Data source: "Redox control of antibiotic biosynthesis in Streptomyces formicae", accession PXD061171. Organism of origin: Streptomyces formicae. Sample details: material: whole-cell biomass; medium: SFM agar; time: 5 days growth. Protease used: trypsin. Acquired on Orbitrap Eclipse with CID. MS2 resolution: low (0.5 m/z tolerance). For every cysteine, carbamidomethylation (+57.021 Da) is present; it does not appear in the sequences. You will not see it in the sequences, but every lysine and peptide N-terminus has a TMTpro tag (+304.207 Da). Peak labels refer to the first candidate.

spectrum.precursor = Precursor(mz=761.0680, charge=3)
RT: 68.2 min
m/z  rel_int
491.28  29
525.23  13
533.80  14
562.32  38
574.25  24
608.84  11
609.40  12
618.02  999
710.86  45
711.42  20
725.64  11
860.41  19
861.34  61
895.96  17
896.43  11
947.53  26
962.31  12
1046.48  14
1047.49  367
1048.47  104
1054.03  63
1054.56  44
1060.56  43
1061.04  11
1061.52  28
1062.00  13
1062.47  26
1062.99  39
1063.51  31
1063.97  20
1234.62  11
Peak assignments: 491.28 is b1, 562.32 is b2, 574.25 is y16^3, 618.02 is y11^2, 710.86 is y13^2, 861.34 is b5, 1047.49 is b7, 1048.47 is b7 isotope, 1054.03 is b17^2
Hits:
1. WAPSDADPAPAERPLLDR (0.90)
Modifications: only the fixed ones | Theoretical neutral mass: 2280.1823 Da | Mass error: -0.1 ppm | Explained intensity: 80% | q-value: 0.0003 | Source protein: Isoleucine--tRNA ligase (ileS, A0A291Q6K4) | Location: 667-684 | Protein's organism: Streptomyces formicae | Measured neutral mass: 2280.182 Da